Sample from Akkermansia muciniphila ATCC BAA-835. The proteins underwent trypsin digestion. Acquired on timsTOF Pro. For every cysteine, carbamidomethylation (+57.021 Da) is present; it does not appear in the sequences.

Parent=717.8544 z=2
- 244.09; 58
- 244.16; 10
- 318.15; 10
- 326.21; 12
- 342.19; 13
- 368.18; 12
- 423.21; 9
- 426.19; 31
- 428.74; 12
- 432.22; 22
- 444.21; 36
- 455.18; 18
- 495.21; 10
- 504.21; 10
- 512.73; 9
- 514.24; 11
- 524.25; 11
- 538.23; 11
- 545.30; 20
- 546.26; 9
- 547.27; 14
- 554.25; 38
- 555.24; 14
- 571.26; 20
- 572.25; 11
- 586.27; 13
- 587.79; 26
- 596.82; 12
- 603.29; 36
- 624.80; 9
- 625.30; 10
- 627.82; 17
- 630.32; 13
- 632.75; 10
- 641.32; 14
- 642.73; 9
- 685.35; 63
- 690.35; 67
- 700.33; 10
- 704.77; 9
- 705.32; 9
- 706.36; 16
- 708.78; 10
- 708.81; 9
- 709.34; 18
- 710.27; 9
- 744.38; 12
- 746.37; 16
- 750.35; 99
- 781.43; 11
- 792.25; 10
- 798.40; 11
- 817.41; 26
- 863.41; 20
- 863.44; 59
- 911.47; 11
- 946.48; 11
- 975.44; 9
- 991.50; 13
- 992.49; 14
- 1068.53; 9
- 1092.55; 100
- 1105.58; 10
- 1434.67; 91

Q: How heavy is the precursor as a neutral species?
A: 1433.694 Da; that is (m/z − 1.00728) times 2.

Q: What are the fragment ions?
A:
432.22 y3+ +HLY
546.26 y4+ +N
603.29 y5+ +G
750.35 y6+ +F
863.44 y7+ +I
991.50 y8+ +Q
1092.55 y9+ +T
244.09 b3+ +DGA
444.21 b5+ +VT
685.35 b7+ +QI
586.27 y5-NH3+
587.79 y10-NH3++
426.19 b5-H2O+
554.25 b6-H2O+
555.24 b6-NH3+
709.34 precursor-NH3++

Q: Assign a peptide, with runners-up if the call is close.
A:
- DGAVTQIFGNHLY - 0.99

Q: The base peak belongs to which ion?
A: The annotation at m/z 1092.55 is y9+, which stands for the last 9 residues (TQIFGNHLY), charge 1+.

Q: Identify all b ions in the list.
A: b3, b5 and b7.

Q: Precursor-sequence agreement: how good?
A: Error in ppm: +0.2 (calculated m/z 717.8542).